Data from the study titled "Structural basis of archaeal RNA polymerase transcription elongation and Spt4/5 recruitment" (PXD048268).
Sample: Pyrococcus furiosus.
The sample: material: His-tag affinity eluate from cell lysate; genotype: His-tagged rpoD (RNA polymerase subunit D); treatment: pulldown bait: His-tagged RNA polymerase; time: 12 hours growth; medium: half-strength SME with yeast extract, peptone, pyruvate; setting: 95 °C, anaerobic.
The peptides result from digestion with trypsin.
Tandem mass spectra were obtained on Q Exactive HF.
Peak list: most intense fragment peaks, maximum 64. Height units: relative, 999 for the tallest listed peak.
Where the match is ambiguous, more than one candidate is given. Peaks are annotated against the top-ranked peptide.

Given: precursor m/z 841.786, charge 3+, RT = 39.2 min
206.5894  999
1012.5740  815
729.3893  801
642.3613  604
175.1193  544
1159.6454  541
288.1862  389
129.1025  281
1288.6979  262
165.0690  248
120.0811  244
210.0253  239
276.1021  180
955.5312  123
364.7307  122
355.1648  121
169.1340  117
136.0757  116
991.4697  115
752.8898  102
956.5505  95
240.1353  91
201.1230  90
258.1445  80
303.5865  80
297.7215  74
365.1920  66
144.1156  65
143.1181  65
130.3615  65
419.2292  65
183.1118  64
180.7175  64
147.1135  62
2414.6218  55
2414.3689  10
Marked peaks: 175.1193 [y1 +R], 642.3613 [y5], 729.3893 [y6 +S], 365.1920 [y6(2+)], 1012.5740 [y9 +GIL], 1159.6454 [y10 +F], 1288.6979 [y11 +E], 276.1021 [b2 +M[Oxidation]Q], 183.1118 [int SI-18], 201.1230 [int SI], 240.1353 [int IGS-18], 258.1445 [int IGS], 120.0811 [Imm-F]
Candidate: M[Oxidation]QSM[Oxidation]KKVIGSIEFGILSPQEIR
ID confidence: 0.90
Chemical formula: C110H187N29O34S2
Monoisotopic mass: 2522.3237 Da
Source protein: DNA-directed RNA polymerase subunit Rpo1N (rpoA1, A0A5C0XPL7)
Position in protein: 1-22
Species: Pyrococcus furiosus
Order taken from the database: M1-Q2, S3-I11, G14-L16, P18-I21